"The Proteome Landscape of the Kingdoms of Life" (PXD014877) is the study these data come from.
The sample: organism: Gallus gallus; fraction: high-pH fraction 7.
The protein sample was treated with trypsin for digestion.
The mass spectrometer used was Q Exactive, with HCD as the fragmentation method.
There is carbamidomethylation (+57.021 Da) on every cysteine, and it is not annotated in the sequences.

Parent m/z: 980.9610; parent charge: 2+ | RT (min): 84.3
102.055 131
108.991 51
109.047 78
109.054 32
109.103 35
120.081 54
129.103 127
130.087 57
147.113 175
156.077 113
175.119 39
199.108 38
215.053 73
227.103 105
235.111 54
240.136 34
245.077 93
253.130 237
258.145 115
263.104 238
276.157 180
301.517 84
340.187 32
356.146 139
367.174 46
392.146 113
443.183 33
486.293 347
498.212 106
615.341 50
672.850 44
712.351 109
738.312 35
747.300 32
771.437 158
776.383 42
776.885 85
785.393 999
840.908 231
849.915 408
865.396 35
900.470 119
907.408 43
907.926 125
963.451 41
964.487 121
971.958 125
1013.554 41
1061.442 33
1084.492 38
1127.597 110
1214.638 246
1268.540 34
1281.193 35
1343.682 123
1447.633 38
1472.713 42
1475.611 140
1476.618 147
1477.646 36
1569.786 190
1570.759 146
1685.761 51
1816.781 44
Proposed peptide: FDEPEESNIEREPLEK - very high, 99%
Chemical formula: C84H129N21O33
Monoisotopic mass: 1959.9062 Da
Share of listed intensity explained: 75%
Observed mass: 1959.907 Da
Residues the ladder does not order: F1-D2, P13-L14
Annotation: y(1) 147.113; y(2) 276.157; y(4) 486.293; y(5) 615.341; y(6) 771.437; y(7) 900.470; y(8) 1013.554; y(9) 1127.597; y(10) 1214.638; y(11) 1343.682; y(12) 1472.713; y(13) 1569.786; y(13)^2+ 785.393; y(14)^2+ 849.915; b(2) 263.104; b(3) 392.146; b(9) 1061.442; b(12) 1475.611; b(12)^2+ 738.312; b(14) 1685.761; y(1)-H2O 129.103; y(1)-NH3 130.087; y(2)-H2O 258.145; y(13)-H2O^2+ 776.383; y(13)-NH3^2+ 776.885; y(14)-H2O^2+ 840.908; a(2) 235.111; a(12) 1447.633; p-H2O^2+ 971.958; internal-EP-CO 199.108; internal-EP 227.103; internal-DE 245.077; internal-EPL 340.187; internal-EPE 356.146; imm E 102.055; imm F 120.081; b(12) 13C 1476.618